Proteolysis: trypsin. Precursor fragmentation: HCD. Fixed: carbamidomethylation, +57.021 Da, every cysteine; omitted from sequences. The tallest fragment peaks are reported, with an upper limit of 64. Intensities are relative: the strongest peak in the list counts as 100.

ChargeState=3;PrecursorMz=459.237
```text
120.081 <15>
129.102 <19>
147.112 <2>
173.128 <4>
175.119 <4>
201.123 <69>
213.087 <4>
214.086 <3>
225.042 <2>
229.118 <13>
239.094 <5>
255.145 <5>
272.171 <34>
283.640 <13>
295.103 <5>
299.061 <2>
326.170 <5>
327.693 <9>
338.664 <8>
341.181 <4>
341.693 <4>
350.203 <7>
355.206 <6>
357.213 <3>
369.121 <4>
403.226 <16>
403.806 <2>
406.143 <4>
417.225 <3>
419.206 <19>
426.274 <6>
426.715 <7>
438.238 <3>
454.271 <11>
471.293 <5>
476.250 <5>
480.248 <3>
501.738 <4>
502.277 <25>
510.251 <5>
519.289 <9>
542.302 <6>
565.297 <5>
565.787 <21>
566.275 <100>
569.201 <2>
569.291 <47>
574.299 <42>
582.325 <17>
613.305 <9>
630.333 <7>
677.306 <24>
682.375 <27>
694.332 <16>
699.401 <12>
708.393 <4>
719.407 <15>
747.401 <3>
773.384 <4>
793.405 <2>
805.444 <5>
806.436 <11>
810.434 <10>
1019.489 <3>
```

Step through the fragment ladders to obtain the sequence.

Neutral precursor mass: 1374.689 Da, from m/z 459.237 at charge 3+.

Start at 19.018 (water plus a proton) and follow the y series from the C-terminus:
y1 175.119: +156.101 = R
y2 272.171: +97.052 = P
y3 419.206: +147.035 = M(+15.99)
y4 566.275: +147.069 = F
y5 694.332: +128.057 = Q
y(n) 1019.489: +325.157 = a gap, left open
Step from the final y ion to the whole peptide (MH+): 356.21 = a gap, left open

Start at 1.007 (a proton) and follow the b series from the N-terminus:
b2 229.118: +228.111 = tentatively D + L/I, or E + V, or M + P, order unknown
b3 357.213: +128.095 = K
b5 569.291: +212.078 = tentatively D + P, order unknown
b6 682.375: +113.084 = L/I
b7 810.434: +128.059 = Q

Putting the steps together: {228.111}K{212.078}LQFM(ox)PR. This is not a full sequence. L is written for L/I.

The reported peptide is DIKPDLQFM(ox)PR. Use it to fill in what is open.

The gap of 228.111 is DI, calculated 228.111.
The gap of 212.078 is PD, calculated 212.080.
Total: 1374.697 Da calculated, 1374.689 Da from the precursor.

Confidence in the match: 0.99
Ion assignments: 120.081 -> immonium F, 175.119 -> y1, 201.123 -> a2, 213.087 -> internal PD, 229.118 -> b2, 255.145 -> y2-17, 272.171 -> y2, 283.640 -> y4^2, 326.170 -> internal PDL, 341.181 -> internal KPD, 341.693 -> b6^2, 355.206 -> y3-64, 357.213 -> b3, 419.206 -> y3, 501.738 -> y8-17^2, 502.277 -> y4-64, 510.251 -> y8^2, 542.302 -> y9-64^2, 565.297 -> y9-18^2, 565.787 -> y9-17^2, 566.275 -> y4, 569.291 -> b5, 574.299 -> y9^2, 630.333 -> y5-64, 677.306 -> y5-17, 682.375 -> b6, 694.332 -> y5, 793.405 -> b7-17, 810.434 -> b7, 1019.489 -> y8